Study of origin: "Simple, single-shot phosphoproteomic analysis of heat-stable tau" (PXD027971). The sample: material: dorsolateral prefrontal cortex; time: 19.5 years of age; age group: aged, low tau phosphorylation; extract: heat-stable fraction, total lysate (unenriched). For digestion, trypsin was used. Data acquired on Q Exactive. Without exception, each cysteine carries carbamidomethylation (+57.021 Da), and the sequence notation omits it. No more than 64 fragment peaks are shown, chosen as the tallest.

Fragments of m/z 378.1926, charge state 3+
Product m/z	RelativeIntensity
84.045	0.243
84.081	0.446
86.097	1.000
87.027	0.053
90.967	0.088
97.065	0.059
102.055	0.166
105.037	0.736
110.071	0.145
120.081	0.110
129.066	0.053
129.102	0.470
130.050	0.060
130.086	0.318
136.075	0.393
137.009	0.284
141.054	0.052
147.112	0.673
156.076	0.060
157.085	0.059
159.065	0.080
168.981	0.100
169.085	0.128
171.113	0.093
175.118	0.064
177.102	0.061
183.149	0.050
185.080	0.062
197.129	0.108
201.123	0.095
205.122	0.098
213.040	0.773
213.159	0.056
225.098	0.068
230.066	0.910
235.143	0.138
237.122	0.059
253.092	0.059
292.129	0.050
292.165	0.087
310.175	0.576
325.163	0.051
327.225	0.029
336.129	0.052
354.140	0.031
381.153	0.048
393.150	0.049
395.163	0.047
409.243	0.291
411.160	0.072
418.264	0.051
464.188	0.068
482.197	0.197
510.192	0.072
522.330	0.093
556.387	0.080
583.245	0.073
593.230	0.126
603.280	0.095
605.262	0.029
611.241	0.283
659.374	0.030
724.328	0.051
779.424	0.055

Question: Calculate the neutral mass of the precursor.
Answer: The m/z less the proton mass (1.00728), all multiplied by 3, is 1131.556 Da.

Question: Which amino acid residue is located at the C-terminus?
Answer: Lysine, K.

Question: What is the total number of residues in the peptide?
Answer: Length: 10 residues.

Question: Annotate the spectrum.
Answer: 147.112 y1 +K, 310.175 y2 +Y, 409.243 y3 +V, 205.122 y3^2, 522.330 y4 +I, 779.424 y7 +GAE, 354.140 b3 +TDH, 411.160 b4 +G, 482.197 b5 +A, 611.241 b6 +E, 724.328 b7 +I, 129.102 y1-H2O, 130.086 y1-NH3, 292.165 y2-H2O, 336.129 b3-H2O, 393.150 b4-H2O, 464.188 b5-H2O, 593.230 b6-H2O, 583.245 a6, 129.066 int(GA), 213.159 int(IV), 225.098 int(DH-CO), 253.092 int(DH), 381.153 int(DHGA), 395.163 int(HGAE), 84.045 imm. E-H2O, 84.081 imm. K-NH3, 86.097 imm. L/I, 102.055 imm. E, 110.071 imm. H, 136.075 imm. Y

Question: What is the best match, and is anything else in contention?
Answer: TDHGAEIVYK (99%)

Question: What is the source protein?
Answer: Microtubule-associated protein tau (MAPT, P57786, Macaca mulatta), residues 404 to 413 (shared; other genes: 3).

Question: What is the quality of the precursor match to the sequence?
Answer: We calculate m/z 378.1926, so the error is -0.1 ppm.

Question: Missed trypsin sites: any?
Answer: The peptide contains none.

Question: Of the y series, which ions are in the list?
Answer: y1, y2, y3, y4 and y7.